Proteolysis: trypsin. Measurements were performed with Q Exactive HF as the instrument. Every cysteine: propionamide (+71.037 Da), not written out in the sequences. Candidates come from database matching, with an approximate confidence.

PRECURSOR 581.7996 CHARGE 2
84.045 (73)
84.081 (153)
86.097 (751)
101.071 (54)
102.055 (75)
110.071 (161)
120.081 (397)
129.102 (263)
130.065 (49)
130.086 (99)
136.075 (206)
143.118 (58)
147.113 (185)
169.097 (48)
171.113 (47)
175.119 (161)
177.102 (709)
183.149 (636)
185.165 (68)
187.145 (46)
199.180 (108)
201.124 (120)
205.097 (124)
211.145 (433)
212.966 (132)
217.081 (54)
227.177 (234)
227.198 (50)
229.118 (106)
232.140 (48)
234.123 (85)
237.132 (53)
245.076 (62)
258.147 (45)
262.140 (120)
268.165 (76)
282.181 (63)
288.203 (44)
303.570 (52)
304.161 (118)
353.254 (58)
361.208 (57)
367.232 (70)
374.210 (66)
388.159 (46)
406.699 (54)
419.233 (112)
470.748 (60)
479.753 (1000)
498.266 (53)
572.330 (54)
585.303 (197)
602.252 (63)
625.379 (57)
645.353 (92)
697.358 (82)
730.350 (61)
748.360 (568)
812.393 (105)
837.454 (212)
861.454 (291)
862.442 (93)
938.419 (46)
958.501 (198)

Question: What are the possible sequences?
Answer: GFPLYSHVDK
Conf.: very strong

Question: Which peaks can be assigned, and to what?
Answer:
147.113  y1+
262.140  y2+
361.208  y3+
498.266  y4+
585.303  y5+
748.360  y6+
861.454  y7+
958.501  y8+
479.753  y8++
205.097  b2+
129.102  y1-H2O+
130.086  y1-NH3+
730.350  y6-H2O+
470.748  y8-H2O++
177.102  a2+
183.149  internal PL-CO
211.145  internal PL
237.132  internal HV
374.210  internal PLY
388.159  internal YSH
84.081  Imm-K-NH3
86.097  Imm-L/I
110.071  Imm-H
120.081  Imm-F
136.075  Imm-Y